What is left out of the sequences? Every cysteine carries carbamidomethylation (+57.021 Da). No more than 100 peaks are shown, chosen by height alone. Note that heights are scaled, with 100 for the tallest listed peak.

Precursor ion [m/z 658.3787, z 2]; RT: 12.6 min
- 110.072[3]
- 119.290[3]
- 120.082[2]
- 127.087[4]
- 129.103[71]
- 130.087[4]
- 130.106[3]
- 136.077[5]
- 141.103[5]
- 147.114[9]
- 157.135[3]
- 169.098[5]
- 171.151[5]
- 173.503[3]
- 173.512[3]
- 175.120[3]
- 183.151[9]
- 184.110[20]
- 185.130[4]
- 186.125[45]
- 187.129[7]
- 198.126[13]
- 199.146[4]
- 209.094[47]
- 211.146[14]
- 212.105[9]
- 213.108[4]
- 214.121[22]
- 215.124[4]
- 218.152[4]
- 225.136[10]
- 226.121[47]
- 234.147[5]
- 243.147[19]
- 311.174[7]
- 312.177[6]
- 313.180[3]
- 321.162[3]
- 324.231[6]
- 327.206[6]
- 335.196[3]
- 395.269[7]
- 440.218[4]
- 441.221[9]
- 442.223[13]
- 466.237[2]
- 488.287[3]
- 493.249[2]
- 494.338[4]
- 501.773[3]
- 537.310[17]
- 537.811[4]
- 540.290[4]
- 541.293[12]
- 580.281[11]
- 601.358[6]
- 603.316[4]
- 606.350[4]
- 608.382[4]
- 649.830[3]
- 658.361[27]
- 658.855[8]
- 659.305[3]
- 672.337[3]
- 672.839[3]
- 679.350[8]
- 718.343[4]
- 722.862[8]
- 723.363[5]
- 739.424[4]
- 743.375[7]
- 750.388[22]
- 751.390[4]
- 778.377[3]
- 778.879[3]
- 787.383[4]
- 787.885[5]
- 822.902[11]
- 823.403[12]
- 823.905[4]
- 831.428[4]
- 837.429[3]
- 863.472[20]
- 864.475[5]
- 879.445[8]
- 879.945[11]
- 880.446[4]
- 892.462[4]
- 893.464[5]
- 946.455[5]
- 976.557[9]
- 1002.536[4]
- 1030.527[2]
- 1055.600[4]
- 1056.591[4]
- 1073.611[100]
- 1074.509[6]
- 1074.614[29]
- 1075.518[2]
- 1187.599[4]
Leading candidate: NKPLIAVNMTSK - 99%
Precursor error: +7.5 ppm
Matched intensity: 46%
Backbone bonds with an ion: 11 of 11
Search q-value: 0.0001
Precursor neutral mass: 1314.743 Da
Fragment ions: [(129.103, "y1-H2O"), (130.087, "y1-NH3"), (130.106, "y1-H2O 13C"), (147.114, "y1"), (225.136, "b2-H2O"), (226.121, "b2-NH3"), (234.147, "y2"), (243.147, "b2"), (324.231, "int PLI"), (335.196, "y3"), (395.269, "int PLIA"), (466.237, "y4"), (494.338, "int PLIAV"), (537.310, "y10++"), (537.811, "y10++ 13C"), (580.281, "y5"), (601.358, "y11++"), (608.382, "int PLIAVN"), (679.350, "y6"), (750.388, "y7"), (751.390, "y7 13C"), (863.472, "y8"), (864.475, "y8 13C"), (976.557, "y9"), (1055.600, "y10-H2O"), (1073.611, "y10"), (1074.614, "y10 13C")]

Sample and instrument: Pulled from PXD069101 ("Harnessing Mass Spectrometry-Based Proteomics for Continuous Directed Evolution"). Derived from Saccharomyces cerevisiae. Sample conditions: method: nano C18 LC, Orbitrap Fusion DDA, label-free. Proteins were cut into peptides with trypsin. Fragmentation was done with HCD.